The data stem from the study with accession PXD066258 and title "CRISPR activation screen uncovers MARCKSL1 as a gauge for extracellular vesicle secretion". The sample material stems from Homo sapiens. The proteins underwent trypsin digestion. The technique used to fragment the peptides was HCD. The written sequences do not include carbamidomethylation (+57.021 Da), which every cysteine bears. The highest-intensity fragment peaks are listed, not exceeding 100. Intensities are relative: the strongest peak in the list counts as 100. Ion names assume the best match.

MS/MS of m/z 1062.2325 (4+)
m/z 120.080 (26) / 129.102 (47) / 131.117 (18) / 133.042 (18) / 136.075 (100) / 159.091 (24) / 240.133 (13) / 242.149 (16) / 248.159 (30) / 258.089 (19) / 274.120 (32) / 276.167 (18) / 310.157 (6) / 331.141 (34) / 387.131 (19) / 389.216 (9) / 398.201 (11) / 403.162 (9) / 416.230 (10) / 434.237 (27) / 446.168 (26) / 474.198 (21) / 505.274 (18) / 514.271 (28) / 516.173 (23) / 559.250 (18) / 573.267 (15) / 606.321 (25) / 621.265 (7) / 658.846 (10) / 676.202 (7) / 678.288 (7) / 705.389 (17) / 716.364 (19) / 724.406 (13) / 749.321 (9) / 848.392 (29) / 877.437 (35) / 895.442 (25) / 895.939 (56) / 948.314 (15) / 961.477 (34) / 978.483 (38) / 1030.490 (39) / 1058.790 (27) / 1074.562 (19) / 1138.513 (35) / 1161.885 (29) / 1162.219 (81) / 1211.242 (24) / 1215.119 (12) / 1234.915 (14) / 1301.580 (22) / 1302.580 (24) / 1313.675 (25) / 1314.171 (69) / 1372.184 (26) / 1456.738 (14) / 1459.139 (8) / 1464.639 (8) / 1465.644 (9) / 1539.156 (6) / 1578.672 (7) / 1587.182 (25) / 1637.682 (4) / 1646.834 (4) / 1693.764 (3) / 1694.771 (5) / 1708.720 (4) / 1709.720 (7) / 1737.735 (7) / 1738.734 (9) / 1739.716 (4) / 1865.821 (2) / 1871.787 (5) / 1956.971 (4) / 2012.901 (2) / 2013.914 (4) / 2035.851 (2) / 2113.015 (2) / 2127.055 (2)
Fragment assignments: 120.080 (Imm-F), 129.102 (y1-H2O+), 133.042 (Imm-C(cam)), 136.075 (Imm-Y), 159.091 (Imm-W), 242.149 (int. GAL), 248.159 (y2+), 387.131 (int. PCE), 389.216 (int. FGAL), 403.162 (int. DGMV), 416.230 (y3-H2O+), 434.237 (y3+), 474.198 (b5+), 505.274 (y4+), 516.173 (int. PCEE), 573.267 (b6+), 606.321 (y5+), 676.202 (int. PCEEC), 705.389 (y6+), 848.392 (b9+), 877.437 (y8+), 961.477 (b10+), 978.483 (y9+), 1074.562 (b11+), 1138.513 (y10+), 1301.580 (y11+), 1302.580 (y11+ isotope), 1464.639 (y12+), 1465.644 (y12+ isotope), 1737.735 (y15+), 1738.734 (y15+ isotope), 1865.821 (y16+), 2012.901 (y17+), 2013.914 (y17+ isotope)
Top candidate: VADGMVFGALLPCEECSGQLVFKSDAYYCTGDVTAWTK
How sure: fairly high
Modified residues: only the fixed ones
Chemical formula: C187H281N45O60S4
Cleavages seen: 18 of 37
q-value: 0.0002
Source protein: Poly [ADP-ribose] polymerase 1 (PARP1, P09874)
Protein positions: 283-320
Neutral mass: 4244.901 Da